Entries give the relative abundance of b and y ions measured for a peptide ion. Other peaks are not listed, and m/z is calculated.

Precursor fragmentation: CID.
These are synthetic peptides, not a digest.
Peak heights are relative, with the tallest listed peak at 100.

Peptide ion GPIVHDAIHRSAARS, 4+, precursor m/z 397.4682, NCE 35
155.081=5 [b2]
167.098=1 [y3^2]
216.458=1 [y6^3]
246.132=1 [y5^2]
262.144=1 [y7^3]
262.151=1 [y2]
268.166=1 [b3]
299.839=1 [y8^3]
310.164=1 [b6^2]
314.171=1 [b9^3]
324.183=4 [y6^2]
333.188=1 [y3]
345.682=1 [b7^2]
366.205=1 [b10^3]
367.234=1 [b4]
392.712=1 [y7^2]
395.216=1 [b11^3]
402.224=1 [b8^2]
404.225=1 [y4]
407.546=25 [y11^3]
418.895=1 [b12^3]
440.569=46 [y12^3]
442.574=1 [b13^3]
449.254=6 [y8^2]
470.754=1 [b9^2]
478.264=100 [y13^3]
484.773=6 [y9^2]
491.257=1 [y5]
504.293=1 [b5]
510.615=6 [y14^3]
542.286=8 [y10^2]
592.320=1 [b11^2]
610.816=6 [y11^2]
619.320=1 [b6]
647.358=1 [y6]
660.350=1 [y12^2]
663.357=1 [b13^2]
690.357=1 [b7]
741.408=1 [b14^2]
765.418=1 [y14^2]
784.417=1 [y7]
803.441=1 [b8]
897.501=1 [y8]
940.500=1 [b9]
968.538=1 [y9]

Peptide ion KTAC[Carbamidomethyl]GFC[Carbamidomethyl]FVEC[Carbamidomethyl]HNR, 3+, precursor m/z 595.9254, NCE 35
175.119=6 [y1]
213.614=4 [y3^2]
230.150=2 [b2]
231.112=3 [b4^2]
289.162=10 [y2]
293.629=8 [y4^2]
301.187=3 [b3]
333.157=5 [b6^2]
358.151=8 [y5^2]
407.685=9 [y6^2]
413.173=5 [b7^2]
426.221=16 [y3]
461.218=5 [b4]
481.219=15 [y7^2]
486.707=7 [b8^2]
518.239=7 [b5]
536.241=9 [b9^2]
561.234=19 [y8^2]
634.769=7 [y9^2]
663.279=20 [y10^2]
665.308=11 [b6]
680.778=4 [b11^2]
715.294=64 [y5]
743.295=25 [y11^2]
778.813=33 [y12^2]
806.329=8 [b13^2]
814.362=17 [y6]
825.338=12 [b7]
829.337=100 [y13^2]
961.431=9 [y7]
972.407=12 [b8]
1071.475=5 [b9]
1121.462=3 [y8]
1200.518=3 [b10]
1268.530=1 [y9]
1325.551=1 [y10]
1360.548=1 [b11]
1485.582=1 [y11]

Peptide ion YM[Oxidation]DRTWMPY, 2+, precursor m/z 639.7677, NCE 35
182.081=1 [y1]
279.134=70 [y2]
311.106=1 [b2]
342.145=1 [b5^2]
410.174=9 [y3]
426.133=1 [b3]
427.205=1 [y6^2]
435.184=1 [b6^2]
484.718=1 [y7^2]
500.704=3 [b7^2]
549.231=11 [b8^2]
558.236=1 [y8^2]
582.234=1 [b4]
596.254=1 [y4]
683.282=1 [b5]
697.301=1 [y5]
853.403=1 [y6]
869.361=11 [b6]
968.429=3 [y7]
1000.402=100 [b7]
1097.454=1 [b8]
1115.465=1 [y8]

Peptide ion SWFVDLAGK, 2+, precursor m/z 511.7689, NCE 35
147.113=1 [y1]
204.134=2 [y2]
274.119=49 [b2]
275.171=6 [y3]
375.213=1 [y7^2]
388.255=2 [y4]
421.187=11 [b3]
468.253=1 [y8^2]
503.282=11 [y5]
520.255=1 [b4]
602.351=18 [y6]
635.282=1 [b5]
748.366=1 [b6]
749.419=100 [y7]
819.404=3 [b7]
876.425=1 [b8]
935.499=1 [y8]

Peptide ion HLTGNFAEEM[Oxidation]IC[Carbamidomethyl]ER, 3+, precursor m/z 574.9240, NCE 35
175.119=7 [y1]
205.113=1 [b4^2]
232.600=1 [y3^2]
251.150=2 [b2]
262.135=1 [b5^2]
289.142=6 [y4^2]
304.162=22 [y2]
335.669=12 [b6^2]
352.198=1 [b3]
362.659=13 [y5^2]
371.188=57 [b7^2]
409.219=2 [b4]
427.181=25 [y6^2]
435.709=21 [b8^2]
464.192=100 [y3]
491.702=20 [y7^2]
500.230=25 [b9^2]
523.262=20 [b5]
527.221=12 [y8^2]
577.276=1 [y4]
600.755=3 [y9^2]
630.290=77 [b11^2]
670.331=49 [b6]
686.287=1 [y11^2]
710.305=31 [b12^2]
724.312=36 [y5]
736.811=2 [y12^2]
741.368=51 [b7]
774.827=41 [b13^2]
793.353=1 [y13^2]
853.354=33 [y6]
870.410=30 [b8]
982.397=29 [y7]
999.453=9 [b9]
1053.434=2 [y8]
1146.488=11 [b10]
1259.573=1 [b11]

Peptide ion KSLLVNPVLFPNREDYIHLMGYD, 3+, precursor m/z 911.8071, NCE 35
271.189=1 [b5^2]
297.108=3 [y2]
328.211=1 [b6^2]
329.218=1 [b3]
354.130=3 [y3]
368.160=1 [y6^2]
424.702=3 [y7^2]
426.271=1 [b8^2]
442.302=4 [b4]
482.813=1 [b9^2]
485.170=11 [y4]
506.234=1 [y8^2]
541.371=10 [b5]
556.347=1 [b10^2]
563.747=1 [y9^2]
598.254=10 [y5]
628.269=1 [y10^2]
655.414=7 [b6]
661.895=1 [b12^2]
735.313=35 [y6]
739.946=1 [b13^2]
763.341=1 [y12^2]
804.467=5 [b14^2]
848.397=10 [y7]
851.535=4 [b8]
861.981=24 [b15^2]
885.401=9 [y14^2]
941.943=6 [y15^2]
943.512=13 [b16^2]
964.619=8 [b9]
991.477=11 [y16^2]
1000.054=74 [b17^2]
1011.460=14 [y8]
1040.004=56 [y17^2]
1068.584=96 [b18^2]
1097.025=58 [y18^2]
1111.687=18 [b10]
1125.126=100 [b19^2]
1126.487=49 [y9]
1146.560=48 [y19^2]
1190.646=12 [b20^2]
1203.102=23 [y20^2]
1208.740=1 [b11]
1219.157=7 [b21^2]
1255.530=1 [y10]
1259.644=27 [y21^2]
1300.688=1 [b22^2]
1303.160=83 [y22^2]
1322.783=1 [b12]
1411.631=1 [y11]
1478.884=1 [b13]
1525.674=1 [y12]
1607.927=1 [b14]
1622.727=7 [y13]
1722.954=1 [b15]
1769.795=3 [y14]
1882.879=1 [y15]
1886.017=1 [b16]
1981.948=1 [y16]
1999.101=1 [b17]

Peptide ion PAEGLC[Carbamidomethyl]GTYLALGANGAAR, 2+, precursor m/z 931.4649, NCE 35
298.140=5 [b3]
317.193=1 [y3]
355.161=5 [b4]
374.215=5 [y4]
457.264=1 [y10^2]
468.245=9 [b5]
488.258=8 [y5]
559.295=9 [y6]
589.320=2 [y12^2]
616.316=60 [y7]
628.276=9 [b6]
685.297=6 [b7]
697.846=2 [y14^2]
729.400=39 [y8]
786.345=7 [b8]
800.437=67 [y9]
847.420=6 [y17^2]
882.939=7 [y18^2]
913.521=100 [y10]
949.408=8 [b9]
1062.492=15 [b10]
1076.585=28 [y11]
1133.530=17 [b11]
1177.632=12 [y12]
1234.654=42 [y13]
1246.614=20 [b12]
1303.635=4 [b13]
1374.672=4 [b14]
1394.685=41 [y14]
1488.715=3 [b15]
1507.769=3 [y15]
1545.737=1 [b16]
1564.790=12 [y16]
1616.774=1 [b17]
1687.811=3 [b18]
1693.833=2 [y17]
1764.870=1 [y18]

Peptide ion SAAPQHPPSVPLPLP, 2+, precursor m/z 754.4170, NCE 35
229.155=1 [y2]
230.114=1 [b3]
326.207=13 [y3]
327.166=2 [b4]
345.172=1 [b7^2]
437.214=1 [b9^2]
439.292=1 [y4]
455.225=1 [b5]
527.308=1 [y10^2]
536.344=18 [y5]
591.817=10 [b12^2]
592.284=10 [b6]
635.413=1 [y6]
639.864=29 [y12^2]
640.343=29 [b13^2]
675.382=7 [y13^2]
689.337=2 [b7]
696.885=100 [b14^2]
786.389=1 [b8]
819.497=1 [y8]
873.421=1 [b9]
916.550=5 [y9]
972.490=34 [b10]
1053.609=1 [y10]
1069.542=1 [b11]
1181.668=1 [y11]
1182.627=42 [b12]
1278.720=2 [y12]
1279.679=1 [b13]
1349.758=1 [y13]
1392.763=2 [b14]
1420.795=1 [y14]

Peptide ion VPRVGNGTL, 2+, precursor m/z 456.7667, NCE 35
132.102=2 [y1]
197.128=2 [b2]
233.150=4 [y2]
255.163=1 [b5^2]
290.171=2 [y3]
312.185=2 [b6^2]
340.696=4 [b7^2]
353.230=8 [b3]
391.219=100 [b8^2]
407.233=46 [y8^2]
452.298=1 [b4]
509.319=3 [b5]
560.304=4 [y6]
623.362=6 [b6]
680.384=5 [b7]
716.405=6 [y7]
781.432=17 [b8]
813.458=9 [y8]

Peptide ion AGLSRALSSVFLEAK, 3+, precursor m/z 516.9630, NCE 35
147.113=1 [y1]
174.100=1 [y3^2]
218.150=6 [y2]
242.150=2 [b3]
243.145=1 [b5^2]
278.664=1 [b6^2]
304.176=10 [y5^2]
329.182=4 [b4]
335.206=16 [b7^2]
347.193=6 [y3]
353.710=5 [y6^2]
378.722=8 [b8^2]
397.226=5 [y7^2]
422.238=10 [b9^2]
440.742=13 [y8^2]
460.277=21 [y4]
471.772=17 [b10^2]
485.283=3 [b5]
497.284=3 [y9^2]
545.306=9 [b11^2]
556.320=6 [b6]
601.848=9 [b12^2]
607.345=100 [y5]
610.854=5 [y11^2]
654.370=29 [y12^2]
666.370=10 [b13^2]
669.404=15 [b7]
701.888=9 [b14^2]
706.413=14 [y6]
710.912=23 [y13^2]
739.422=13 [y14^2]
756.436=8 [b8]
793.445=13 [y7]
843.468=7 [b9]
880.477=21 [y8]
942.537=6 [b10]
993.562=1 [y9]
1064.599=1 [y10]
1089.605=1 [b11]
1331.732=1 [b13]

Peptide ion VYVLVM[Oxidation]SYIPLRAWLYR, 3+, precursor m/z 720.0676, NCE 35
226.137=1 [y3^2]
263.139=11 [b2]
319.176=1 [y4^2]
338.182=1 [y2]
362.207=9 [b3]
432.746=2 [y6^2]
451.266=1 [y3]
475.292=6 [b4]
489.288=1 [y7^2]
537.814=48 [y8^2]
574.360=6 [b5]
594.356=12 [y9^2]
637.346=1 [y4]
675.888=10 [y10^2]
708.383=3 [y5]
719.404=1 [y11^2]
721.395=1 [b6]
761.429=1 [b13^2]
792.921=50 [y12^2]
808.427=2 [b7]
842.456=63 [y13^2]
854.468=1 [b14^2]
864.484=4 [y6]
898.998=79 [y14^2]
911.010=1 [b15^2]
948.532=100 [y15^2]
971.491=4 [b8]
977.568=4 [y7]
992.542=1 [b16^2]
1030.063=6 [y16^2]
1074.621=1 [y8]
1084.575=9 [b9]
1181.627=1 [b10]
1187.705=1 [y9]
1294.712=1 [b11]
1450.813=1 [b12]
1521.850=1 [b13]

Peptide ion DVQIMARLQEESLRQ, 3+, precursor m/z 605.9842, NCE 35
215.103=7 [b2]
252.150=1 [y4^2]
303.178=8 [y2]
316.672=1 [y5^2]
343.161=24 [b3]
381.193=2 [y6^2]
416.262=7 [y3]
445.222=3 [y7^2]
456.245=23 [b4]
464.258=5 [b8^2]
501.764=6 [y8^2]
503.294=12 [y4]
579.815=32 [y9^2]
587.286=32 [b5]
592.808=21 [b10^2]
615.333=31 [y10^2]
632.336=19 [y5]
657.330=13 [b11^2]
658.323=13 [b6]
680.854=62 [y11^2]
700.846=9 [b12^2]
737.396=100 [y12^2]
757.388=9 [b13^2]
761.379=23 [y6]
801.425=79 [y13^2]
814.424=8 [b7]
835.438=99 [b14^2]
850.959=1 [y14^2]
889.437=5 [y7]
927.508=4 [b8]
1002.521=2 [y8]
1055.567=3 [b9]
1184.609=1 [b10]
1229.660=1 [y10]
1313.652=1 [b11]
1400.684=1 [b12]

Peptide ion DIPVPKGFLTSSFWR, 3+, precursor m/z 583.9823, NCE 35
175.119=1 [y1]
229.118=6 [b2]
254.637=1 [y3^2]
326.171=1 [b3]
341.669=1 [y5^2]
361.198=1 [y2]
392.193=1 [y6^2]
425.239=1 [b4]
427.742=1 [b8^2]
448.735=1 [y7^2]
484.284=1 [b9^2]
508.267=100 [y3]
522.269=1 [y8^2]
522.292=1 [b5]
534.808=1 [b10^2]
578.324=1 [b11^2]
595.299=1 [y4]
621.840=1 [b12^2]
650.387=1 [b6]
663.354=3 [y11^2]
682.331=1 [y5]
695.374=1 [b13^2]
712.888=1 [y12^2]
761.414=95 [y13^2]
783.378=1 [y6]
788.414=1 [b14^2]
854.477=1 [b8]
896.462=1 [y7]
967.561=1 [b9]
1068.609=1 [b10]
1100.552=1 [y9]
1325.700=1 [y11]

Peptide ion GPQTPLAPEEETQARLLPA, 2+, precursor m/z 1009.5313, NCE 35
283.140=1 [b3]
300.192=1 [y3]
384.188=4 [b4]
413.276=1 [y4]
481.241=1 [b5]
564.306=1 [y10^2]
569.377=3 [y5]
594.325=2 [b6]
628.828=1 [y11^2]
640.414=3 [y6]
665.362=15 [b7]
677.354=1 [y12^2]
712.873=1 [y13^2]
762.414=1 [b8]
768.473=2 [y7]
769.415=1 [y14^2]
803.397=3 [b15^2]
817.941=8 [y15^2]
859.939=5 [b16^2]
868.465=4 [y16^2]
869.520=4 [y8]
891.457=2 [b9]
916.481=100 [b17^2]
932.494=1 [y17^2]
965.007=4 [b18^2]
981.021=1 [y18^2]
998.563=2 [y9]
1020.500=1 [b10]
1127.605=3 [y10]
1149.542=2 [b11]
1250.590=1 [b12]
1256.648=1 [y11]
1353.701=74 [y12]
1378.649=2 [b13]
1424.738=13 [y13]
1449.686=6 [b14]
1537.822=2 [y14]
1605.787=1 [b15]
1634.875=27 [y15]
1718.871=2 [b16]
1735.922=3 [y16]
1831.955=5 [b17]
1863.981=1 [y17]